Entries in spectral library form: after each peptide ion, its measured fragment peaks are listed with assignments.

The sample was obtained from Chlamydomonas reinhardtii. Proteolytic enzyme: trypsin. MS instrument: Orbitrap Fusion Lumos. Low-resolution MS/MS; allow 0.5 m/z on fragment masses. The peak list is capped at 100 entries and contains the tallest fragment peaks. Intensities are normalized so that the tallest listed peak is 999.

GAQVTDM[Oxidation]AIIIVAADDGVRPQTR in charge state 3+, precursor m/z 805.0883
175.12=211 y1
183.12=173
199.21=120
200.16=191
201.18=78
227.23=142
229.22=131 a3 or b5 2+
257.15=787 b3
258.19=122
298.23=88
311.16=90
312.18=85
313.22=89
328.22=96 a4
332.24=82
334.18=94
356.24=95 b4
364.16=154
371.15=95
407.27=775 y7 2+
407.77=396
408.26=82
412.21=96
435.14=189
447.24=129
457.19=108 b5
464.80=535 y8 2+
465.29=286
465.81=77
466.24=83
484.25=158 y4-NH3
501.34=398 y4
502.25=95 y4 isotope
548.32=139
557.85=76 y10 2+
574.25=96
583.37=85
593.36=157 y11 2+
640.42=82 y5-NH3
642.85=216 y12 2+
643.32=146
645.25=78
657.39=164 y5
699.37=295 y13 2+
699.90=248
700.40=119
755.94=668 y14 2+
756.49=604 y6
757.18=417
772.35=94 b8-H2O
787.41=226
796.47=118 y7-NH3
797.47=90
812.51=385 y15 2+
813.03=311
813.59=806 y7
814.52=279 y7 isotope
848.03=395 y16 2+
848.54=299
849.04=149
849.54=77
889.53=496
890.07=371
890.56=218
911.54=125 y8-NH3
921.52=124 y17 2+
922.03=106
928.56=239 y8
929.62=103 y8 isotope
947.06=552
947.59=439
948.19=292
979.05=112 y18 2+
979.59=115
997.61=999
998.11=913
998.58=511
999.18=235
1026.53=104 y9-NH3
1029.60=208 y19 2+
1030.08=310
1030.59=227
1031.08=94
1047.09=343
1047.59=360
1048.08=196
1048.62=122
1079.61=109
1080.10=93
1080.59=78
1097.59=119 y10-NH3
1168.64=203 y11-NH3
1169.68=127 y11-NH3 isotope
1267.73=129
1268.68=137
1284.70=76 y12
1380.83=125
1381.73=110
1493.86=128 y14-NH3
1494.82=81 y14-NH3 isotope
Conf.: very strong

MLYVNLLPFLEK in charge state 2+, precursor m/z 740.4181
129.15=71 y1-H2O
133.08=99
136.10=412 imm. Y
147.11=78 y1
158.12=60
169.09=47
172.11=255
174.25=49
186.15=49
215.15=54
217.14=999 a2
228.14=88 b2-NH3
235.17=254
243.19=87
245.09=809 b2
245.54=52
246.30=80
249.26=81
263.18=84
276.08=107 y2
277.19=112
298.43=43
307.95=72
311.03=49
312.12=45
313.17=98
327.33=49
328.29=61
334.21=62
341.20=176
345.34=45
352.21=55
355.60=48
358.31=389
359.25=93
377.14=198
377.58=63
379.28=68
380.28=45
385.22=50
389.42=132 y3
390.23=52
395.24=109
402.28=52
408.06=83 b3
409.12=50
412.35=55
423.96=66
429.25=145
444.91=43
455.09=49
459.14=54
462.28=66
469.90=43
477.24=63
485.37=47
487.18=244
487.95=44
488.36=92
489.53=66
490.31=76
506.12=52
508.27=42
511.03=81
522.10=55
531.25=46
536.30=170 y4
558.37=103
562.88=84
584.60=45
587.42=50
589.47=47
592.26=64
594.53=59
600.17=68
615.26=61
633.00=43
633.46=935 y5
634.35=532
652.36=98
655.56=44
689.33=63
690.88=58
728.33=43
734.55=51
746.45=216 y6
746.83=85
765.13=48
775.42=47
802.51=51
827.42=48
859.62=65 y7
860.77=43 y7 isotope
927.33=45
973.61=190 y8
974.44=56 y8 isotope
974.77=107
994.63=50
1072.62=136 y9
1235.82=82 y10
Conf.: very strong

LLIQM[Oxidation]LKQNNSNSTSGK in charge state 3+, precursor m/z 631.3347
186.15=46 y2-H2O
195.12=59
199.24=999 a2
200.19=123
204.18=173 y2
212.16=45
225.19=62
227.23=601 b2
228.22=92
233.17=61
242.25=239
243.11=45
259.11=63
276.10=56
291.20=273 y3
325.25=87
340.26=57 b3
355.21=77
372.14=75
389.22=186
392.28=136 y4
451.29=54 b4-NH3
468.26=55
479.25=156 y5
479.79=46
502.30=64
507.19=58
564.29=57
574.34=46
582.81=96 y11 2+
583.32=87
593.30=154 y6
594.39=52 y6 isotope
628.35=45
645.37=49
664.38=56
672.37=54
673.34=44
680.34=244 y7
680.85=72
681.36=157
681.87=51
704.33=53
712.84=136 y13 2+
713.36=93
713.91=73
727.43=71
728.05=129
728.54=71
735.98=81
736.37=189
736.88=231
737.34=82
744.86=61
745.48=66
759.37=69
759.89=96
760.40=106
760.90=56
765.41=62
767.86=130
768.43=314
768.89=165
769.43=91
776.52=47
777.37=82
792.99=68
793.45=73
793.94=45
794.41=166 y8
795.37=51 y8 isotope
801.50=220 b14 2+
801.99=198
802.49=101
825.43=56
833.44=166 y15 2+
833.99=127
834.48=65
835.00=49
849.52=45
858.01=54
858.44=43
873.48=45 b16 2+
890.51=50
891.43=69 y9-NH3
908.48=221 y9
909.46=123 y9 isotope
1002.53=48
1018.58=61
1019.54=186
1020.52=100
1036.57=244 y10
1037.56=124 y10 isotope
1038.55=62
1147.60=57 y11-NH3
1164.62=167 y11
1165.58=116 y11 isotope
1277.76=80 y12
1278.74=52 y12 isotope
1360.79=58
Conf.: very strong